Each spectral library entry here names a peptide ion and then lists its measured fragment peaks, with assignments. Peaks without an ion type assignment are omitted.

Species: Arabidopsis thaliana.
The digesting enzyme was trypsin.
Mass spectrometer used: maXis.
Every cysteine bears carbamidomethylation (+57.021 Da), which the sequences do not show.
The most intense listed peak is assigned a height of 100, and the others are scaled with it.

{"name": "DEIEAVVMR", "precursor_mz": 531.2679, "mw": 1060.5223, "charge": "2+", "peakList": [[217.083, 39, "a2"], [245.077, 46, "b2"], [306.159, 20, "y2"], [405.227, 17, "y3"], [504.293, 21, "y4"], [575.329, 100, "y5"], [686.368, 35, "y6-H2O"], [704.376, 69, "y6"], [817.459, 46, "y7"]]}
Match confidence: almost certain

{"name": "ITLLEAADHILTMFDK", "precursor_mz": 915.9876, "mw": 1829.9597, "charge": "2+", "peakList": [[215.140, 11, "b2"], [262.139, 37, "y2"], [310.213, 91, "b3-H2O"], [328.221, 71, "b3"], [356.217, 11, "int LLE"], [391.196, 11, "y3-H2O"], [409.207, 79, "y3"], [413.313, 25, "a4"], [427.253, 16, "int LLEA"], [441.307, 39, "b4"], [457.264, 55, "int TLLE"], [540.250, 71, "y4"], [552.333, 13, "b5-H2O"], [570.352, 32, "b5"], [631.316, 23, "y11 2+"], [641.295, 39, "y5"], [686.826, 13, "y12-H2O 2+"], [695.836, 12, "y12 2+"], [752.382, 22, "y13 2+"], [754.379, 29, "y6"], [808.921, 45, "y14 2+"], [827.449, 15, "b8"], [859.442, 39, "y15 2+"], [867.463, 21, "y7"], [906.985, 49, "parent-H2O 2+"], [964.510, 24, "b9"], [1004.527, 35, "y8"], [1077.592, 20, "b10"], [1119.554, 41, "y9"], [1190.585, 57, "y10"], [1190.675, 80, "b11"], [1261.625, 89, "y11"], [1291.738, 16, "b12"], [1390.666, 100, "y12"], [1404.755, 16, "b13-H2O"], [1422.760, 24, "b13"], [1503.746, 33, "y13"], [1569.833, 24, "b14"]]}
Match confidence: almost certain